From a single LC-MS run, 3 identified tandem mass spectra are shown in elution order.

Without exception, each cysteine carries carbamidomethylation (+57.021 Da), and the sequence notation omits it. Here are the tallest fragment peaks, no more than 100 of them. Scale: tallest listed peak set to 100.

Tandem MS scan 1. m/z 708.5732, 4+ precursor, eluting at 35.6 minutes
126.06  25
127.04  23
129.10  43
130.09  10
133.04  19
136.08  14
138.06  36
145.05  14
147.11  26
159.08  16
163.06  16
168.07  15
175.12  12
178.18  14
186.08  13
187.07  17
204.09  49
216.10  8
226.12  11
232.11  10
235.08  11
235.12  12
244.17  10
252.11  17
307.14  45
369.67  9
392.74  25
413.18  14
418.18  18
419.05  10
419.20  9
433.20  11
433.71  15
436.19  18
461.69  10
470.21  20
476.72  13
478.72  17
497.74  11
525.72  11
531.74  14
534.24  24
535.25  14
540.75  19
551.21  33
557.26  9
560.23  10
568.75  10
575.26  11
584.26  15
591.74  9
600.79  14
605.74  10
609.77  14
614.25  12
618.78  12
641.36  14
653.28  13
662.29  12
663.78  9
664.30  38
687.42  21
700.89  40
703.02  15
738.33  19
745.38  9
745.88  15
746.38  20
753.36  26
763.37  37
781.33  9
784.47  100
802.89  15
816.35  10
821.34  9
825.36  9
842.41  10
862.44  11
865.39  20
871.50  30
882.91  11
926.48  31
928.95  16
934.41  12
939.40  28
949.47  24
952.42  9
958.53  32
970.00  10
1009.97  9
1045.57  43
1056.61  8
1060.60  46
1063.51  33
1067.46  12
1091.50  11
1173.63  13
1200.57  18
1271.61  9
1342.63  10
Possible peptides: {"NHRESNSNQCVYAAHNSVVIDECK": "very likely"}
Identified fragments: {"129.10": "y1-H2O", "130.09": "y1-NH3", "133.04": "imm(C(cam))", "136.08": "imm(Y)", "147.11": "y1", "235.08": "b2-NH3", "252.11": "b2", "307.14": "y2", "369.67": "b6++", "413.18": "b7++", "418.18": "y3-H2O", "436.19": "y3", "461.69": "b8-NH3++", "470.21": "b8++", "525.72": "b9-NH3++", "534.24": "b9++", "551.21": "y4", "600.79": "y10++", "605.74": "b10-NH3++", "614.25": "b10++", "663.78": "b11++", "664.30": "y5", "738.33": "b6", "753.36": "y13++", "763.37": "y6", "802.89": "y14++", "816.35": "b14++", "825.36": "b7", "862.44": "y7", "882.91": "y15++", "939.40": "b8", "949.47": "y8", "1063.51": "y9", "1067.46": "b9", "1200.57": "y10", "1271.61": "y11", "1342.63": "y12"}
Probable second peptide in the scan: DASPGRGSHSQSSSPGALTLGR [z=3] - y1 175.12, b2 187.07, y7 687.42, y8 784.47, b9 865.39, y9 871.50, b10 952.42, y10 958.53, y11 1045.57, y12 1173.63

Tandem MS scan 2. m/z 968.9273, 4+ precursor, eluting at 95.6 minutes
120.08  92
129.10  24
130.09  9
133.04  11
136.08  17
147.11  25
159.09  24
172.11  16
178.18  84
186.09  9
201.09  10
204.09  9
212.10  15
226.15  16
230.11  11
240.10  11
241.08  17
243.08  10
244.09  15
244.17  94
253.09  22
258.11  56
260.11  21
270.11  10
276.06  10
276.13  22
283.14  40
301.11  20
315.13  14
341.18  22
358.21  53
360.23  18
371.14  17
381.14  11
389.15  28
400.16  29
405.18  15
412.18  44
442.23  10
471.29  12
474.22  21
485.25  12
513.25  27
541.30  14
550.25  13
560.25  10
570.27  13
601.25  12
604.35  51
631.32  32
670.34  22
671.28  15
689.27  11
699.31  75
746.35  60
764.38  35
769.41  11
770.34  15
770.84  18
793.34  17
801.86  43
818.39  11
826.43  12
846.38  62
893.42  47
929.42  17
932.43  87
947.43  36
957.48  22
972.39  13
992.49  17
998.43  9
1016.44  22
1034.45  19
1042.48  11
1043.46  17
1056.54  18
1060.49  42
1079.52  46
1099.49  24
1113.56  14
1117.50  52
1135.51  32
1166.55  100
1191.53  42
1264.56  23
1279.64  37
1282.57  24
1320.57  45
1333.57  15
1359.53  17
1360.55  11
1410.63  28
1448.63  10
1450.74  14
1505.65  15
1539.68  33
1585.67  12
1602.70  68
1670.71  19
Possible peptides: {"HDFIGEFTSTFQEMQEGTANPGQEMQWDCINPK": "near certain"}
Identified fragments: {"120.08": "imm(F)", "129.10": "y1-H2O", "130.09": "y1-NH3", "133.04": "imm(C(cam))", "147.11": "y1", "159.09": "imm(W)", "186.09": "internal-AN", "212.10": "internal-NP", "226.15": "y2-H2O", "230.11": "internal-GTA", "240.10": "internal-QE-H2O", "244.17": "y2", "253.09": "b2", "258.11": "internal-QE", "260.11": "internal-MQ", "276.06": "internal-DC", "276.13": "internal-FQ", "283.14": "internal-ANP", "315.13": "internal-QEG", "341.18": "y3-NH3", "358.21": "y3", "371.14": "internal-QEM-H2O", "389.15": "internal-QEM", "400.16": "b3", "405.18": "internal-FQE", "412.18": "internal-PGQE", "471.29": "y4", "474.22": "b8++", "485.25": "a4", "513.25": "b4", "570.27": "b5", "631.32": "y5", "671.28": "internal-PGQEMQ", "699.31": "b6", "746.35": "y6", "770.34": "b13++", "770.84": "b13++ 13C", "793.34": "y13-NH3++", "801.86": "y13++", "818.39": "a7", "846.38": "b7", "929.42": "b8-H2O", "932.43": "y7", "947.43": "b8", "1016.44": "b9-H2O", "1034.45": "b9", "1042.48": "y8-H2O", "1060.49": "y8", "1117.50": "b10-H2O", "1135.51": "b10", "1191.53": "y9", "1264.56": "b11-H2O", "1282.57": "b11", "1320.57": "y10", "1410.63": "b12", "1448.63": "y11", "1505.65": "y12", "1539.68": "b13", "1585.67": "y13-NH3", "1602.70": "y13", "1670.71": "b14"}
Probable second peptide in the scan: VAEQLEVGMVGVNEGLISSVECPFGGVK [z=3] - y4 360.23, b5 541.30, y6 604.35, b6 670.34, y7 764.38, b7 769.41, b8 826.43, y8 893.42, b9 957.48, y9 992.49, b10 1056.54, y10 1079.52, b11 1113.56, y11 1166.55, y12 1279.64

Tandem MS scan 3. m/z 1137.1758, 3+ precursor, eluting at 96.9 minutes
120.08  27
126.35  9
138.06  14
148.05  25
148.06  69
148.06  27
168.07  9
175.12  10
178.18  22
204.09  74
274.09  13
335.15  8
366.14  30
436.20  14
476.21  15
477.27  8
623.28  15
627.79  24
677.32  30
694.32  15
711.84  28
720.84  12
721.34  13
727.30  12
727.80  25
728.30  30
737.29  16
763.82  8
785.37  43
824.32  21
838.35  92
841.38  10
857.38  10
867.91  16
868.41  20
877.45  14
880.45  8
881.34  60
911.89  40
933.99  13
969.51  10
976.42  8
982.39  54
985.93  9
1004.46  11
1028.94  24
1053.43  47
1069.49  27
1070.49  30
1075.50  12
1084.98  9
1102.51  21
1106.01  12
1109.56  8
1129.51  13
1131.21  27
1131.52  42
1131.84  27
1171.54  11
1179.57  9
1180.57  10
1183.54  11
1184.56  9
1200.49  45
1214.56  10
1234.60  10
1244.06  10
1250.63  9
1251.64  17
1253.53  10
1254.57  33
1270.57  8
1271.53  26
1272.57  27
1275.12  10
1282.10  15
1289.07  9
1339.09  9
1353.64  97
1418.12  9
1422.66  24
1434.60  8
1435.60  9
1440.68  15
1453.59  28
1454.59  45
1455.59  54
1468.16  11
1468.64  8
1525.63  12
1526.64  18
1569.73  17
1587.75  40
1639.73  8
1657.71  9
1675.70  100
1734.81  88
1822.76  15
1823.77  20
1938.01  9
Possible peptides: {"[-17.0265]-QSFTGHISDINAVSFFPSGYAFATGSDDATCR": "near certain"}
Identified fragments: {"120.08": "imm(F)", "175.12": "y1", "335.15": "y2", "436.20": "y3", "476.21": "internal-PSGYA", "623.28": "internal-PSGYAF", "627.79": "b12++", "677.32": "b13++", "711.84": "b14-H2O++", "720.84": "b14++", "721.34": "b14++ 13C", "737.29": "y6", "785.37": "b15-H2O++", "824.32": "y7", "838.35": "y16++", "841.38": "b8", "867.91": "b16++", "868.41": "b16++ 13C", "881.34": "y8", "911.89": "y17++", "976.42": "y18-H2O++", "982.39": "y9", "1028.94": "y19++", "1053.43": "y10", "1069.49": "b10", "1070.49": "b10 13C", "1183.54": "b11", "1200.49": "y11", "1214.56": "b23++", "1254.57": "b12", "1271.53": "y12", "1353.64": "b13", "1422.66": "b14-H2O", "1434.60": "y13", "1435.60": "y13 13C", "1440.68": "b14", "1569.73": "b15-H2O", "1587.75": "b15", "1675.70": "y16", "1734.81": "b16", "1822.76": "y17", "1823.77": "y17 13C"}

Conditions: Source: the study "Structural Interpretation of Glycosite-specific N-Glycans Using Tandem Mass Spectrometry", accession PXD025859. Proteolysis: trypsin. Note that the data were acquired on Orbitrap Fusion Lumos with HCD fragmentation.